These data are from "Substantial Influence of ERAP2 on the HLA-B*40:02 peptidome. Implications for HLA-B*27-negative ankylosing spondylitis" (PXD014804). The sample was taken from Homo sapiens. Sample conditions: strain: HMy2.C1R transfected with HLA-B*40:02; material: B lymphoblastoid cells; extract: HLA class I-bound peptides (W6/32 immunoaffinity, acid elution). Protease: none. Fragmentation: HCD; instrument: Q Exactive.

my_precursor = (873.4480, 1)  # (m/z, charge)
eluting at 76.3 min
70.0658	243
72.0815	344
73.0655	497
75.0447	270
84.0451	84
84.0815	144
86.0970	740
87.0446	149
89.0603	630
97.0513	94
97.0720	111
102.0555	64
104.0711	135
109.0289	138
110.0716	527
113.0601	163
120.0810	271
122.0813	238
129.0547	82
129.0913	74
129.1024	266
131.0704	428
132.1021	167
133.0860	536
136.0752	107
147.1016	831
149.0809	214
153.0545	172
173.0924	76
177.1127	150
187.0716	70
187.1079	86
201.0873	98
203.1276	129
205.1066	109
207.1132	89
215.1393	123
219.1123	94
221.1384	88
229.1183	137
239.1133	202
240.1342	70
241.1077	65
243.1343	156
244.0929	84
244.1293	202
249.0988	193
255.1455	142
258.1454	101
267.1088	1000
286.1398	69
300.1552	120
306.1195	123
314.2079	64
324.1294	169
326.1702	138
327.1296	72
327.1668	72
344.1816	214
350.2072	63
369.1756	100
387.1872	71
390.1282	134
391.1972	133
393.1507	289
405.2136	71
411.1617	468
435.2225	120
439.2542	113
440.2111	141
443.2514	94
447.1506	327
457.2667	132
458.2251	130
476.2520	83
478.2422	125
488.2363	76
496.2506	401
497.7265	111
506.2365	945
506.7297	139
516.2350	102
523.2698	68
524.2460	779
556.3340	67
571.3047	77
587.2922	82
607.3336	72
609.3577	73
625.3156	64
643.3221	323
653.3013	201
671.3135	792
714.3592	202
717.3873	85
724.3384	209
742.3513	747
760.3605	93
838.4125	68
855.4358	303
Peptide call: HEGSIFAL
Assignment confidence: 0.99
Not ruled out: n/a
PTMs: none
Calculated monoisotopic mass: 872.4392 Da
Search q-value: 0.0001
Organism: Homo sapiens
Residues the ladder does not order: H1-E2
Peak annotations: b2 267.1088; b5-H2O 506.2365; b6 671.3135; b5 524.2460; b7 742.3513; immonium L/I 86.0970; immonium H 110.0716; b4 411.1617; a5 496.2506; a6 643.3221; precursor-H2O 855.4358; b4-H2O 393.1507; immonium F 120.0810; b7-H2O 724.3384; a7 714.3592; a2 239.1133; b6-H2O 653.3013; b3 324.1294; y1 132.1021; internal-GSI 258.1454; immonium E-H2O 84.0451; internal-EGSI 387.1872; internal-GSIF 405.2136; internal-GSI-H2O 240.1342; immonium E 102.0555; y3 350.2072